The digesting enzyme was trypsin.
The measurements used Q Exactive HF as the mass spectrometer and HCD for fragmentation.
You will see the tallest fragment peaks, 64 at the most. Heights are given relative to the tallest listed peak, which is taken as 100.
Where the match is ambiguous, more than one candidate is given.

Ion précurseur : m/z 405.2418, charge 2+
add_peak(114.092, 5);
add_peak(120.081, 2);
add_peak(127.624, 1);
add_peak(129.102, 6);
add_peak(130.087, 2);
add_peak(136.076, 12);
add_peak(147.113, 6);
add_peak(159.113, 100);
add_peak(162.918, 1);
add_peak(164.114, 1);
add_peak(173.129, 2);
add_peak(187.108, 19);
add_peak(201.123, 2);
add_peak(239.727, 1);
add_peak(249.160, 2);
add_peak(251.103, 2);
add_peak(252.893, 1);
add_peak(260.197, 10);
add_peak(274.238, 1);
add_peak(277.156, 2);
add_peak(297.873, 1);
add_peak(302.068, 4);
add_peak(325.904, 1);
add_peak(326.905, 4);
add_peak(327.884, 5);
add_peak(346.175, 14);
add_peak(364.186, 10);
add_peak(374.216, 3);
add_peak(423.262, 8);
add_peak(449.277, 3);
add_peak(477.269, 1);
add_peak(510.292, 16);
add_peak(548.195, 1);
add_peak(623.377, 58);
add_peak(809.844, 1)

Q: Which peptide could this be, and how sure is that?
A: SVLSYLK
Confidence: confident
Could also be: -

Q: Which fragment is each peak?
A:
ion	m/z
y1-H2O	129.102
y1-NH3	130.087
Y immonium	136.076
y1	147.113
a2	159.113
int. LS-CO	173.129
b2	187.108
int. LS	201.123
int. YL-CO	249.160
int. SY	251.103
y2	260.197
int. YL	277.156
int. LSY-H2O	346.175
int. LSY	364.186
y3	423.262
int. LSYL	477.269
y4	510.292
y5	623.377

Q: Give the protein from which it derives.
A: Glycerol phosphate lipoteichoic acid synthase (BSQ49_08720, A0A3S6QQC5, Liquorilactobacillus hordei), residues 230 to 236.

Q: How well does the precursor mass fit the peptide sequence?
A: Compared with the calculated m/z (405.2420), the error amounts to -0.5 ppm.

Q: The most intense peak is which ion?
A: m/z 159.113 is labelled a2, which refers to the first 2 residues (SV), charge 1+, minus CO.